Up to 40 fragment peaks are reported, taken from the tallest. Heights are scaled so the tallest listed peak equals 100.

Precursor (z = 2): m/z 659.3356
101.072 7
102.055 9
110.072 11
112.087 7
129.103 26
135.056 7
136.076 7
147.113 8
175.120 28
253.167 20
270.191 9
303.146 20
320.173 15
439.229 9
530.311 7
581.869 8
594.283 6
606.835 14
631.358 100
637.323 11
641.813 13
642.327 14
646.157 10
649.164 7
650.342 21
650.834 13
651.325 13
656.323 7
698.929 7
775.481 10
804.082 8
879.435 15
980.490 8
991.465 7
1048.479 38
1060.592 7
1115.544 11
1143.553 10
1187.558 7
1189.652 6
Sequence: LRGPYYETYR
Confidence: 0.99
Modified residues: none; Formula: C61H88N16O17; Monoisotopic mass: 1316.6513 Da; Matched intensity: 41%; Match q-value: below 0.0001; Source protein: Looped-hinge helix DNA binding domain, AbrB (DEACI_1299, A0A8S0XB15); Organism: Acididesulfobacillus acetoxydans; Precursor neutral mass: 1316.657 Da
Peak identities: immonium E = 102.055; immonium R-NH3 = 112.087; immonium Y = 136.076; y1 = 175.120; b2-NH3 = 253.167; b2 = 270.191; y2-H2O = 320.173; y3 = 439.229; y9-NH3^2+ = 594.283; precursor-H2O^2+ = 650.342; precursor-NH3^2+ = 650.834; b7 = 879.435; b8 = 980.490; y7 = 991.465; y8 = 1048.479; b9 = 1143.553; y9-NH3 = 1187.558

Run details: The analysed material came from Acididesulfobacillus acetoxydans. Recorded for this sample: strain: DSM 29876; material: cells; medium: anoxic basal medium with glycerol and yeast extract; time: mid-exponential phase; treatment: nitrate as electron acceptor (20 mM nitrate). Proteins were cut into peptides with trypsin. MS instrument: Orbitrap Exploris 480 | fragmentation: HCD.